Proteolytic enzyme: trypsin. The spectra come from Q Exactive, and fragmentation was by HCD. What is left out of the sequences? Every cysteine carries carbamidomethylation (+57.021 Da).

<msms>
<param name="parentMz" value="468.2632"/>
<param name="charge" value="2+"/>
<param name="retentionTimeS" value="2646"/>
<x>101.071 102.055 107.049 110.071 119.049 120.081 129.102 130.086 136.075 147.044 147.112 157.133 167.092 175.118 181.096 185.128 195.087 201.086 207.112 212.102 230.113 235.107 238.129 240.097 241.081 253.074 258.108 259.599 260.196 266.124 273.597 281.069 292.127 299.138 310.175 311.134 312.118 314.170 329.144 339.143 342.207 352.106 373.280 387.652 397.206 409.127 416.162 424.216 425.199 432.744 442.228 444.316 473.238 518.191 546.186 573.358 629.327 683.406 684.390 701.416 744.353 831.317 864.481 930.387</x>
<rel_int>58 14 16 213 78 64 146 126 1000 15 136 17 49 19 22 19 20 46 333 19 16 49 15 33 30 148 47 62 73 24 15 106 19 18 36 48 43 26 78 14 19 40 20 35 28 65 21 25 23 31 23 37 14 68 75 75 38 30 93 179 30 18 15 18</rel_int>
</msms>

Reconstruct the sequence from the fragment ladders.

Precursor at m/z 468.2632 and 2+, hence neutral mass 934.512 Da.

The y ladder begins at 19.018 (water plus a proton) and is read from the C-terminus:
y1 147.112: +128.094 = K
y2 260.196: +113.084 = L/I
y3 373.280: +113.084 = L/I
y4 444.316: +71.036 = A
y5 573.358: +129.042 = E
y6 701.416: +128.058 = Q
y7 864.481: +163.065 = Y
Beyond the last y ion, up to the whole peptide (MH+): 71.04 = A

The peptide in the match is AYQEALLK, at 934.512 Da by calculation. The masses do not tell L from I, so that choice is not read from the ladders.

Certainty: 0.99
Ions assigned: 101.071 = imm Q, 102.055 = imm E, 129.102 = y1-H2O, 130.086 = y1-NH3, 136.075 = imm Y, 147.112 = y1, 157.133 = int. AL-CO, 185.128 = int. AL, 201.086 = int. EA, 207.112 = a2, 230.113 = int. QE-CO, 235.107 = b2, 240.097 = int. QE-H2O, 258.108 = int. QE, 260.196 = y2, 292.127 = int. YQ, 311.134 = int. QEA-H2O, 314.170 = int. EAL, 329.144 = int. QEA, 342.207 = y6-H2O++, 373.280 = y3, 432.744 = y7++, 442.228 = int. QEAL, 444.316 = y4, 573.358 = y5, 683.406 = y6-H2O, 684.390 = y6-NH3, 701.416 = y6, 864.481 = y7